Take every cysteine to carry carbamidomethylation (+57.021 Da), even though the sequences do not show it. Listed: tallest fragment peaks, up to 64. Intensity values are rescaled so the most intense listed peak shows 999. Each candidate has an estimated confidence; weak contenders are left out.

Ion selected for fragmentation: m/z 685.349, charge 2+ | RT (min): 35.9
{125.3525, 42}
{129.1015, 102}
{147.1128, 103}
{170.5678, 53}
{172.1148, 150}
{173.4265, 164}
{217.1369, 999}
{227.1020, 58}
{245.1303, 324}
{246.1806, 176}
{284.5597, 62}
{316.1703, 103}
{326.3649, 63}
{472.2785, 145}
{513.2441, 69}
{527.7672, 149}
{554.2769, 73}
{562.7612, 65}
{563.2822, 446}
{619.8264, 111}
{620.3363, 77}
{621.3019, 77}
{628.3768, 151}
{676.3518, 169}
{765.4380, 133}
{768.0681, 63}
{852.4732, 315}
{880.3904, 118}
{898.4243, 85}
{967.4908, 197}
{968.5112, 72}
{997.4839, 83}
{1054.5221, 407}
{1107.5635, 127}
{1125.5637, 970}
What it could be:
#1 MIASDSHRPEVK, 99%
PTMs: none | Calculated mass: 1368.6820 Da | Bond coverage: 10 of 11 | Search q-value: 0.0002 | Residues the ladder does not order: P9-E10
Fragment assignments:
{125.3525, 42} unknown
{129.1015, 102} y1-H2O
{147.1128, 103} y1
{170.5678, 53} unknown
{172.1148, 150} unknown
{173.4265, 164} unknown
{217.1369, 999} a2
{227.1020, 58} internal PE
{245.1303, 324} b2
{246.1806, 176} y2
{284.5597, 62} unknown
{316.1703, 103} b3
{326.3649, 63} unknown
{472.2785, 145} y4
{513.2441, 69} unknown
{527.7672, 149} y9++
{554.2769, 73} y10-H2O++
{562.7612, 65} b10++
{563.2822, 446} y10++
{619.8264, 111} y11++
{620.3363, 77} unknown
{621.3019, 77} unknown
{628.3768, 151} y5
{676.3518, 169} prec-H2O++
{765.4380, 133} y6
{768.0681, 63} unknown
{852.4732, 315} y7
{880.3904, 118} unknown
{898.4243, 85} b8
{967.4908, 197} y8
{968.5112, 72} unknown
{997.4839, 83} unknown
{1054.5221, 407} y9
{1107.5635, 127} y10-H2O
{1125.5637, 970} y10

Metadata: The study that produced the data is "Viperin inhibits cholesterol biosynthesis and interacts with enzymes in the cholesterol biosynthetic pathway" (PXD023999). Taxonomy: Homo sapiens. Experimental condition: strain: HEK293T; material: cells; genotype: 3x-FLAG-viperin overexpression; treatment: anti-FLAG pull-down; extract: anti-FLAG immunoprecipitation. Cleavage enzyme: trypsin. Fragment spectra were generated by HCD and measured on Orbitrap Fusion.